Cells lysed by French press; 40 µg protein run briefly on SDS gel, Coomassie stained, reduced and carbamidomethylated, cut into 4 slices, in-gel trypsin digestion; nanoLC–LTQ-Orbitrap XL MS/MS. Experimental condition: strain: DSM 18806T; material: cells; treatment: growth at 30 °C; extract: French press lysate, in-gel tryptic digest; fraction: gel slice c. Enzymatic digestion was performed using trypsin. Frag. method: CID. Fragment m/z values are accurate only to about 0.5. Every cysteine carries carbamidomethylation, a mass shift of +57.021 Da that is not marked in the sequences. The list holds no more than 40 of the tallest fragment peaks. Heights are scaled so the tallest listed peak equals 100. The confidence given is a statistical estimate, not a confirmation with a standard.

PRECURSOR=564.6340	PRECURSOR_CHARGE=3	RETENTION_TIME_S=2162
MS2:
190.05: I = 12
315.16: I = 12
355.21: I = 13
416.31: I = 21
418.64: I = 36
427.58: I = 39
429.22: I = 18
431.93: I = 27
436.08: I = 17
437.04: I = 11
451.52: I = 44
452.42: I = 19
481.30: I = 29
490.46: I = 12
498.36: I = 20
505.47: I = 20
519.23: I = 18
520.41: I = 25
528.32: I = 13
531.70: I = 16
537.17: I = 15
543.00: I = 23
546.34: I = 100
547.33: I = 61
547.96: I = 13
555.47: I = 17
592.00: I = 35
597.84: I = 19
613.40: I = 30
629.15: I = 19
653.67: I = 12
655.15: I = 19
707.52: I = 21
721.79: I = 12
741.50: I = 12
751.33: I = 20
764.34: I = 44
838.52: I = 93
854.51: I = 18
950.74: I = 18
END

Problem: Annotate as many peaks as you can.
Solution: 751.33 y6; 838.52 y7 +S; 597.84 y10^2+ +DKI; 498.36 b4; 613.40 b5 +D; 741.50 b6 +K; 854.51 b7 +I; 427.58 b7^2+; 481.30 b4-NH3

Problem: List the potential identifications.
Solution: {"RPEDDKISVMNFIK": 0.99}

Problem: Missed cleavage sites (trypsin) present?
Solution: Uncut after K6; total 1.

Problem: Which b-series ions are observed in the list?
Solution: b4, b5, b6 and b7.